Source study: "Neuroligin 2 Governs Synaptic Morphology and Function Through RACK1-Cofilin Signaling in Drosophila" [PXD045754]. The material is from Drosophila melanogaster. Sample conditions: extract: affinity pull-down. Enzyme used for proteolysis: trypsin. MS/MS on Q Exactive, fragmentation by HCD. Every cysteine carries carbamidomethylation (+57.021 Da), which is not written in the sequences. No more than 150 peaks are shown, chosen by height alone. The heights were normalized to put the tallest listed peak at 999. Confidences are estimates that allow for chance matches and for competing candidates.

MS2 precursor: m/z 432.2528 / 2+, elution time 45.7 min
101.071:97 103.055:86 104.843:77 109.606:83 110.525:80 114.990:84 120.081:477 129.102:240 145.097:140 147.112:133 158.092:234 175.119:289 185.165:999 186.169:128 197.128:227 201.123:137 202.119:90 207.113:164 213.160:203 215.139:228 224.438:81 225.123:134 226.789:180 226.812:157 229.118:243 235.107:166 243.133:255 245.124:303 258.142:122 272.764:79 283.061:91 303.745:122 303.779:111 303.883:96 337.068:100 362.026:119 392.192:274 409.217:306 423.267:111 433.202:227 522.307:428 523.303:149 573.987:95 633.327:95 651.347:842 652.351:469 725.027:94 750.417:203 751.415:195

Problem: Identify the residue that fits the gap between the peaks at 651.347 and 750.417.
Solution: Subtraction gives 99.070, which matches the residue mass of valine (V) (99.068).

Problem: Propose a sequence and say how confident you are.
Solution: IVEIFSR
Confidence in the match: 0.99

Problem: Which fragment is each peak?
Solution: 175.119 -> y1, 409.217 -> y3, 522.307 -> y4, 651.347 -> y5, 750.417 -> y6, 213.160 -> b2, 158.092 -> y1-NH3, 245.124 -> y2-NH3, 392.192 -> y3-NH3, 633.327 -> y5-H2O, 185.165 -> a2, 201.123 -> internal-VE-CO, 207.113 -> internal-FS-CO, 215.139 -> internal-EI-CO, 225.123 -> internal-EI-H2O, 229.118 -> internal-VE, 235.107 -> internal-FS, 243.133 -> internal-EI, 120.081 -> imm F, 186.169 -> a2 isotope, 652.351 -> y5 isotope, 751.415 -> y6 isotope